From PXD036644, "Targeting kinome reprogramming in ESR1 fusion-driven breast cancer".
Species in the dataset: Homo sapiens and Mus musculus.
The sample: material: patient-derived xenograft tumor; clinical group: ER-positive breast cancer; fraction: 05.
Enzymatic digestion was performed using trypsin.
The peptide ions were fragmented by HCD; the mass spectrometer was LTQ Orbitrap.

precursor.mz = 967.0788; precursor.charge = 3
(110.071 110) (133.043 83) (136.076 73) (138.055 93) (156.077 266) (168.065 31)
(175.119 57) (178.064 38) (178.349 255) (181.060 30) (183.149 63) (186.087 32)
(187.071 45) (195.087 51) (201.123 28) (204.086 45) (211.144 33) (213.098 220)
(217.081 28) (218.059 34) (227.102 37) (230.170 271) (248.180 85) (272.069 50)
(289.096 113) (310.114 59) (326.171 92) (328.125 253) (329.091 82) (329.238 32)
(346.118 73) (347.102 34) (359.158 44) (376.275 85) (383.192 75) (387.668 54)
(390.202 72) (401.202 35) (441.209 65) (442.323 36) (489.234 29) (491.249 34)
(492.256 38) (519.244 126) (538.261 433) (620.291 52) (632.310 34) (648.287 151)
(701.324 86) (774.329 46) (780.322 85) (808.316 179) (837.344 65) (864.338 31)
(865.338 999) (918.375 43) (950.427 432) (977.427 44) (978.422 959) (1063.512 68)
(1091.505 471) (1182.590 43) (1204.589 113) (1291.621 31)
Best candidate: [+229.1629]-C[+57.0215]EEC[+57.0215]GLLLSSEGEC[+57.0215]QGC[+57.0215]YPLDGH
Conf.: 0.99
Modifications: a TMT 6/10/11-plex tag on the N-terminus, carbamidomethylation on C1, carbamidomethylation on C4, carbamidomethylation on C14 and carbamidomethylation on C17
Monoisotopic mass: 2898.2132 Da
Matched intensity: 84%
Cleavages seen: 16 of 22
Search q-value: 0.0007
Precursor neutral mass: 2898.215 Da
Peptide ends: one end was not made by the enzyme
Residues whose order the peaks leave open: S10-Q15, G16-C17
What each peak is: 110.071 imm. H | 133.043 imm. C(cam) | 136.076 imm. Y | 156.077 y1 | 183.149 int. PL-28 | 186.087 int. QG | 187.071 int. EG | 195.087 y2-18 | 201.123 int. LS | 211.144 int. PL | 213.098 y2 | 217.081 int. SE | 218.059 int. C[+57.0215]G | 230.170 cleaved tag | 289.096 int. C[+57.0215]Q | 310.114 y3-18 | 326.171 int. PLD | 328.125 y3 | 329.091 int. EC[+57.0215]G-18 | 346.118 int. C[+57.0215]QG | 347.102 int. EC[+57.0215]G | 383.192 int. PLDG | 390.202 b1 | 441.209 y4 | 489.234 int. YPLD | 491.249 a2 | 519.244 b2 | 538.261 y5 | 620.291 a3 | 648.287 b3 | 701.324 y6 | 780.322 a4 | 808.316 b4 | 837.344 a5 | 865.338 b5 | 918.375 y8 | 950.427 a6 | 978.422 b6 | 1063.512 a7 | 1091.505 b7 | 1204.589 b8 | 1291.621 b9